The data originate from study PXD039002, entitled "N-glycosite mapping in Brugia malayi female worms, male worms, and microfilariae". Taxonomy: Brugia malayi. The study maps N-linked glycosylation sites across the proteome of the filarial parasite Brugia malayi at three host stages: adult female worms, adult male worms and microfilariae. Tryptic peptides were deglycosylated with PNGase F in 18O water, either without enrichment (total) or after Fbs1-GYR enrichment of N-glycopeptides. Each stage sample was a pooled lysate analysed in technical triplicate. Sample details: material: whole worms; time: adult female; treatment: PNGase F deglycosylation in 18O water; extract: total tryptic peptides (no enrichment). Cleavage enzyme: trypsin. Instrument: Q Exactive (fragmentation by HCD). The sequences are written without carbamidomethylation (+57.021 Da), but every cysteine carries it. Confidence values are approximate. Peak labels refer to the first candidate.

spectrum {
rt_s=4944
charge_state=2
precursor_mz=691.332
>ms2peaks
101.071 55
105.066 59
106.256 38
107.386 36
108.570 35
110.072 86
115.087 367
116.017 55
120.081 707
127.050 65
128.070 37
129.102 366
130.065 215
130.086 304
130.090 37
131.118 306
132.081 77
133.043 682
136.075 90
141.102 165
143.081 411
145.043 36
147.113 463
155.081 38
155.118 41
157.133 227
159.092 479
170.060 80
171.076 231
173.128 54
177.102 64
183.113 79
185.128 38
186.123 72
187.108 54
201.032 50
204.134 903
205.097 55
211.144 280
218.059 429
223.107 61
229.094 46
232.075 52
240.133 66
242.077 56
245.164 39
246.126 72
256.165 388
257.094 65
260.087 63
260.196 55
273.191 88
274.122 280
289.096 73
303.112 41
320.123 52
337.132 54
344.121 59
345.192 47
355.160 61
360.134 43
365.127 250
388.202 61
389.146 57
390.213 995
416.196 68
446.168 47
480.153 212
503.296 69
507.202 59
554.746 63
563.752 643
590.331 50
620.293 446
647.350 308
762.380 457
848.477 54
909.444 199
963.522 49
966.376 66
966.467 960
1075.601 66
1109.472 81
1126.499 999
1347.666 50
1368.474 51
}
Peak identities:
147.113	y1
204.134	y2
390.213	y3
503.296	y4
590.331	y5
647.350	y6
762.380	y7
909.444	y8
966.467	y9
1126.499	y10
563.752	y10^2
143.081	b2
256.165	b3
416.196	b4
129.102	y1-H2O
130.086	y1-NH3
186.123	y2-H2O
187.108	y2-NH3
1109.472	y10-NH3
554.746	y10-H2O^2
115.087	a2
388.202	a4
157.133	int. AI-CO
177.102	int. GF-CO
185.128	int. AI
205.097	int. GF
218.059	int. CG
242.077	int. DGS-H2O
246.126	int. IC-CO
260.087	int. DGS
274.122	int. IC
320.123	int. GFD
365.127	int. CGF
480.153	int. CGFD
120.081	F immonium
133.043	C(cam) immonium
159.092	W immonium
Putative peptide: AAICGFDGSIWGK (prob. 0.99)
PTMs: only the fixed ones
Molecular formula: C62H92N16O18S
Share of listed intensity explained: 75%
Cleavages seen: 11 of 12
Neutral mass: 1380.649 Da
Order not shown by the fragments: none